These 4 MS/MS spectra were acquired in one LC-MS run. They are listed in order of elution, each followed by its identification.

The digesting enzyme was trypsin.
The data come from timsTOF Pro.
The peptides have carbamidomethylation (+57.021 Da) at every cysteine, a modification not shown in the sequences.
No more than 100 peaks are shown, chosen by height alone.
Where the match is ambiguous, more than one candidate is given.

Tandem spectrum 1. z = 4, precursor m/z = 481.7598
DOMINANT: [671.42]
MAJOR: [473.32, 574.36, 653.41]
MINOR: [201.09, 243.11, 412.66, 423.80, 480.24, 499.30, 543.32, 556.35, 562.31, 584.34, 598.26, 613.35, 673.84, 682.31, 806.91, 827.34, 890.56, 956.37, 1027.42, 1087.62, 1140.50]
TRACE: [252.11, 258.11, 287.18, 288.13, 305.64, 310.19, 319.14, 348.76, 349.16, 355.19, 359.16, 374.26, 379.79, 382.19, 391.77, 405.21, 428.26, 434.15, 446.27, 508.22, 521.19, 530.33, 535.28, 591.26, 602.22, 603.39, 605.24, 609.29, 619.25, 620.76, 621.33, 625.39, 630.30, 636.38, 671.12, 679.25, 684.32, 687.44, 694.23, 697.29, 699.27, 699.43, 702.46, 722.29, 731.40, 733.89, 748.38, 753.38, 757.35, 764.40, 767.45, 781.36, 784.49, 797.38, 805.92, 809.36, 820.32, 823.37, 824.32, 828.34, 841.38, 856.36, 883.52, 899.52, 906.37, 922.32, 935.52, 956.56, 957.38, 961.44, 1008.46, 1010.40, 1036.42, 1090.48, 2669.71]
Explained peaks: y3 = 374.26; y4 = 473.32; y5 = 574.36; y6 = 671.42; y7 = 784.49; y8 = 899.52; y9 = 956.56; y15(2+) = 805.92; b11 = 1140.50; y5-H2O = 556.35; y6-H2O = 653.41; b10-NH3 = 1008.46; internal-AEG = 258.11; internal-TVAR = 428.26
Best hit: LAEGAHNQFGDLPTVARK (prob. 0.90)
PTMs: none | Theoretical neutral mass: 1922.9963 Da | Error: +7.2 ppm | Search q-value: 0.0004

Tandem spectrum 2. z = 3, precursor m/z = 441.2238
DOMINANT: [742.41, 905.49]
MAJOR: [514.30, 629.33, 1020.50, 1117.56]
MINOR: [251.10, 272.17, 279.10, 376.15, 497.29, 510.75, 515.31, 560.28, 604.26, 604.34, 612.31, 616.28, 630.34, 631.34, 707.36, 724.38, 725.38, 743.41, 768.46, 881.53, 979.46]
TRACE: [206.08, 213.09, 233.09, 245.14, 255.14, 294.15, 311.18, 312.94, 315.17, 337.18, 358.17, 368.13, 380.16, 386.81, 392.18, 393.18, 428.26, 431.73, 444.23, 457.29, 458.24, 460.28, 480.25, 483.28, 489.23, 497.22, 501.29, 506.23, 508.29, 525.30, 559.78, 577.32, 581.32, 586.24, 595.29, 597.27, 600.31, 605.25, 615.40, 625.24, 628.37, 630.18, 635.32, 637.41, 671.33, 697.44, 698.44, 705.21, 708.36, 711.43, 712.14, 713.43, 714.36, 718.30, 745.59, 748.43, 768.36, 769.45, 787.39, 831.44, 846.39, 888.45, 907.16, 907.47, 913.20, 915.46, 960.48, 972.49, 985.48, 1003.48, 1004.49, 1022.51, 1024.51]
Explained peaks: y2 = 272.17; y4 = 457.29; y5 = 514.30; y6 = 629.33; y6(2+) = 315.17; y7 = 742.41; y8 = 905.49; y9 = 1020.50; y9(2+) = 510.75; y10 = 1117.56; y2-NH3 = 255.14; y5-NH3 = 497.29; y6-NH3 = 612.31; y8-NH3 = 888.45; y9-NH3 = 1003.48; internal-PD = 213.09; internal-DY = 279.10; internal-DGGK = 358.17; internal-PDY = 376.15; internal-DYL = 392.18; internal-PDYL = 489.23; internal-PDYLD = 604.26; y5 M+1 = 515.31; y6 M+1 = 630.34; y6 M+2 = 631.34; y7 M+1 = 743.41; y9-NH3 M+1 = 1004.49
Best hit: GFPDYLDGGKPR (prob. 0.99)
PTMs: none | Theoretical neutral mass: 1320.6463 Da | Error: +2.5 ppm | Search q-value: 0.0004

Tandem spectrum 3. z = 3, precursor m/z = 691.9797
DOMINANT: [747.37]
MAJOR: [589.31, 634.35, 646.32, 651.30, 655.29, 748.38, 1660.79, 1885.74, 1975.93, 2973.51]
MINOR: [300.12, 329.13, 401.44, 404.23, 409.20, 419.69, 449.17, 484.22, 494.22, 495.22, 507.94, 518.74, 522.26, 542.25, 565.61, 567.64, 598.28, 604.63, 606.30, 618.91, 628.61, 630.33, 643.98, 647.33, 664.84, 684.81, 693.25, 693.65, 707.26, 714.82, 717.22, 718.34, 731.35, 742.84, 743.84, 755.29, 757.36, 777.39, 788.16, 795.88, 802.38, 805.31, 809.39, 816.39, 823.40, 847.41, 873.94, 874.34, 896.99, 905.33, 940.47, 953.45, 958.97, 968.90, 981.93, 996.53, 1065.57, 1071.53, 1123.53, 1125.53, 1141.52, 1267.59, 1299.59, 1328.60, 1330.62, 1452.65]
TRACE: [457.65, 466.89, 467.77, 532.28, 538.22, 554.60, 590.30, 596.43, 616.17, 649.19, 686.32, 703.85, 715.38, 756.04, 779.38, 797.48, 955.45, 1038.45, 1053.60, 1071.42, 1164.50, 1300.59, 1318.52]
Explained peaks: y4 = 404.23; y6 = 532.28; y7 = 589.31; y8 = 646.32; y9 = 747.37; b8 = 953.45; b10 = 1141.52; b12(2+) = 714.82; b9-H2O(2+) = 518.74; b10-H2O = 1123.53; b11-H2O(2+) = 655.29; prec-NH3(3+) = 686.32; y8 M+1 = 647.33; y9 M+1 = 748.38
Best hit: SDQYGRVFTSWTGGGAAASR (prob. 0.90)
PTMs: none | Theoretical neutral mass: 2072.9664 Da | Error: -23.7 ppm | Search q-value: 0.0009

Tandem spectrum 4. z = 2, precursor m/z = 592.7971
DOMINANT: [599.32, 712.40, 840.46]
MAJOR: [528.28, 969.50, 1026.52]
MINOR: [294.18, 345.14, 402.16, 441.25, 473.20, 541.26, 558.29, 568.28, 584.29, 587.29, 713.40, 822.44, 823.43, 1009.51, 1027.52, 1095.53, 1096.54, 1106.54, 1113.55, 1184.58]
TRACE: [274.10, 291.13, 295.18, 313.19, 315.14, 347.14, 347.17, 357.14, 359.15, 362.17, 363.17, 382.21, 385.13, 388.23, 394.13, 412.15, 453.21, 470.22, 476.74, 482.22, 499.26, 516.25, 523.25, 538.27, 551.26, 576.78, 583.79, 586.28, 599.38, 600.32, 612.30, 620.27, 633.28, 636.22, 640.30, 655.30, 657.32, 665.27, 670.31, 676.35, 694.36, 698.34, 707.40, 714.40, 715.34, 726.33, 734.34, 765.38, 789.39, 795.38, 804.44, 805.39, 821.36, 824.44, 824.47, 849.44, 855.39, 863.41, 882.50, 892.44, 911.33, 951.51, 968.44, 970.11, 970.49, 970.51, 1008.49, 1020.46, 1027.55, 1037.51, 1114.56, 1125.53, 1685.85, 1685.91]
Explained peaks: y2 = 294.18; y3 = 441.25; y4 = 528.28; y5 = 599.32; y6 = 712.40; y7 = 840.46; y8 = 969.50; y9 = 1026.52; y10 = 1113.55; b4 = 345.14; b5 = 473.20; b6 = 586.28; b7 = 657.32; y7-H2O = 822.44; y7-NH3 = 823.43; y8-H2O = 951.51; y8-NH3(2+) = 476.74; y9-NH3 = 1009.51; y10-H2O = 1095.53; b6-H2O = 568.28; b7-NH3 = 640.30; b8-H2O = 726.33; b10-H2O = 1020.46; prec-H2O(2+) = 583.79; prec-NH3(2+) = 584.29; prec = 1184.58; internal-SGE = 274.10; internal-QLA = 313.19; internal-SGEQ = 402.16; internal-ASFF = 453.21; y2 M+1 = 295.18; y5 M+1 = 600.32; y6 M+1 = 713.40; y6 M+2 = 714.40; y7-NH3 M+1 = 824.44; y8 M+1 = 970.51; y9 M+1 = 1027.52; y10-H2O M+1 = 1096.54; y10 M+1 = 1114.56
Best hit: ASGEQLASFFK (prob. 0.99)
PTMs: none | Theoretical neutral mass: 1183.5873 Da | Error: -6.5 ppm | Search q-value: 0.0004